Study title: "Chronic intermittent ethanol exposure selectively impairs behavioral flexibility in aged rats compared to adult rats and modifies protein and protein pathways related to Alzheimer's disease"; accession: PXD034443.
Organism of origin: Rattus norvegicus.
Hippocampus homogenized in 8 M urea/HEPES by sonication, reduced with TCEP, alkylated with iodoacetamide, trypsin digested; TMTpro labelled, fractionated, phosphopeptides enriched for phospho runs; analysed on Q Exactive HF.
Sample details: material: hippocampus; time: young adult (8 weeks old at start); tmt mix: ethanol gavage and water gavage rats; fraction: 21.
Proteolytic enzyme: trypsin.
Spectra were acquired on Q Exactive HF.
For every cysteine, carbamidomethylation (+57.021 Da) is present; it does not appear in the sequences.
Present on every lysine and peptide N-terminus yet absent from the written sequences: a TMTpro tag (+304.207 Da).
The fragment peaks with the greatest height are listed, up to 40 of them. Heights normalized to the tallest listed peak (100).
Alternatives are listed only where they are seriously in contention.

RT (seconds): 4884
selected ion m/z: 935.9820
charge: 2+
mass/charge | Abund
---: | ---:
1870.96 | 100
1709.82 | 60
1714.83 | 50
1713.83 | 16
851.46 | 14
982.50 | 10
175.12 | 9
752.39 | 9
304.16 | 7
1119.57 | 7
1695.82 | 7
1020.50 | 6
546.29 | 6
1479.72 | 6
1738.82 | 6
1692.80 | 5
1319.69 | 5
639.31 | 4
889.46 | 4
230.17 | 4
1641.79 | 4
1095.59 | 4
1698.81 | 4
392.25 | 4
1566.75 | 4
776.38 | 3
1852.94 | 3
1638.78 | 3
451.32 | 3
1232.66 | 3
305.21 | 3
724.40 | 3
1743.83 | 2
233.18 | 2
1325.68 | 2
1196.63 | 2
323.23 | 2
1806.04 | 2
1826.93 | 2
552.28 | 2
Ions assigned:
175.12	y1+ +R
304.16	y2+ +E
546.29	y4+ +LE
776.38	y6+ +TE
889.46	y7+ +L
1020.50	y8+ +M
1119.57	y9+ +V
1232.66	y10+ +I
1319.69	y11+ +S
1479.72	y12+ +C
392.25	b1+ +S
552.28	b2+ +C
639.31	b3+ +S
752.39	b4+ +I
851.46	b5+ +V
982.50	b6+ +M
1095.59	b7+ +L
1196.63	b8+ +T
1325.68	b9+ +E
724.40	a4+
1870.96	p+
305.21	tag ion
Possible sequences:
1) SCSIVMLTELEER: confident, 99%
Chemical formula: C72[13C]7H136N18[15N]2O27S2; Monoisotopic mass: 1869.9501 Da; Precursor mass error: -0.3 ppm; Matched intensity: 55%; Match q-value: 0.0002; Protein: Receptor-type tyrosine-protein phosphatase alpha (Ptpra, Q03348); Protein positions: 620-632; Neutral mass: 1869.949 Da; Residues the ladder does not order: L10-E11